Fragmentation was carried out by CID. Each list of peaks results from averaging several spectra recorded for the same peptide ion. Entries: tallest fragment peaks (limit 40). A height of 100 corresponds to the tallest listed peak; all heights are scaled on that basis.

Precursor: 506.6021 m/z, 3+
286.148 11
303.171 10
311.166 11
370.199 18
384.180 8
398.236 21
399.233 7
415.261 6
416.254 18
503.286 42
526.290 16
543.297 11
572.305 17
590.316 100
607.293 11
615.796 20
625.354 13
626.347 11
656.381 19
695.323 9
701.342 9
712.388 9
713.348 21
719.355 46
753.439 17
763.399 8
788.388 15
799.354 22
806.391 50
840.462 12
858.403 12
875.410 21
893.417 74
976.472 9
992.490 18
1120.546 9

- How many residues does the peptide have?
  Length: 14 residues.

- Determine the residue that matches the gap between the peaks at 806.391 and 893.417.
  The observed gap, 87.026, agrees with the residue mass of serine (S), 87.032.

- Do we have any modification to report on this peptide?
  No reportable modification.

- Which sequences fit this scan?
  GVIQQVSSESSLQR, 0.99

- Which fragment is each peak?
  [(303.171, "y2+ +QR"), (416.254, "y3+ +L"), (503.286, "y4+ +S"), (590.316, "y5+ +S"), (719.355, "y6+ +E"), (806.391, "y7+ +S"), (893.417, "y8+ +S"), (992.490, "y9+ +V"), (1120.546, "y10+ +Q"), (398.236, "b4+"), (526.290, "b5+ +Q"), (625.354, "b6+ +V"), (712.388, "b7+ +S"), (286.148, "y2-NH3+"), (399.233, "y3-NH3+"), (572.305, "y5-H2O+"), (701.342, "y6-H2O+"), (788.388, "y7-H2O+"), (875.410, "y8-H2O+"), (615.796, "y11-H2O++"), (370.199, "int. IQQ"), (626.347, "b6+ isotope")]

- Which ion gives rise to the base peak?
  What appears at m/z 590.316 is y5+, namely the last 5 residues (SSLQR), charge 1+.

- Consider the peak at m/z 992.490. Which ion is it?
  The peak at m/z 992.490 comes from y9+, that is, the last 9 residues (VSSESSLQR), charge 1+.

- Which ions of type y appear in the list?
  y2, y3, y4, y5, y6, y7, y8, y9 and y10.